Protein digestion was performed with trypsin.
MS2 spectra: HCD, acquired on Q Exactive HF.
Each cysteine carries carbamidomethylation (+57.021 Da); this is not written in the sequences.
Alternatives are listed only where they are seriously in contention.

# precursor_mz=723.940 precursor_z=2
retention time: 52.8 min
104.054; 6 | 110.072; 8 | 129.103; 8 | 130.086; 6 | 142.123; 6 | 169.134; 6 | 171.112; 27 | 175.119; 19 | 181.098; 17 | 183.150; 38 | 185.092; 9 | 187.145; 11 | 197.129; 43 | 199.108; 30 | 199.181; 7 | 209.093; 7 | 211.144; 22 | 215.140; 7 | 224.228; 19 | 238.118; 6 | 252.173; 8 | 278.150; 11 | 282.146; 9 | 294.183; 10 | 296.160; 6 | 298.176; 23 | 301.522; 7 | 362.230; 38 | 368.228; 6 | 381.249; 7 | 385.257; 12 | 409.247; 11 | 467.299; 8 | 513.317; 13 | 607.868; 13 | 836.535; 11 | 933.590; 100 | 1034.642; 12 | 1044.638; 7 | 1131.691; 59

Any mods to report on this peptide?
No modification to report.

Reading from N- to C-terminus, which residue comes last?
Arginine (R)

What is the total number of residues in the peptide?
Length: 14 residues.

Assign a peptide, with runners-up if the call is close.
LTTPTPIPLGAPIR (confident, 99%)

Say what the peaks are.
{"y1 +R": 175.119, "y3 +PI": 385.257, "y5 +GA": 513.317, "y7^2+ +PL": 362.230, "y8 +I": 836.535, "y9 +P": 933.590, "y9^2+": 467.299, "y10 +T": 1034.642, "y11 +P": 1131.691, "b2 +LT": 215.140, "y3-NH3": 368.228, "y12-H2O^2+": 607.868, "b2-H2O": 197.129, "b3-H2O": 298.176, "a2": 187.145, "internal-LG": 171.112, "internal-TP-H2O": 181.098, "internal-PI-CO": 183.150, "internal-TP": 199.108, "internal-PI": 211.144, "internal-PTP-H2O": 278.150, "internal-PTP": 296.160, "internal-IPLG": 381.249, "internal-PTPI": 409.247}

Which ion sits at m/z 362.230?
The m/z 362.230 peak is y7^2+, meaning the last 7 residues (PLGAPIR), charge 2+.

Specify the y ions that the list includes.
y1, y3, y5, y7, y8, y9, y10 and y11.

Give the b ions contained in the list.
b2.

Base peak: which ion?
The ion y9 accounts for m/z 933.590: the last 9 residues (PIPLGAPIR), charge 1+.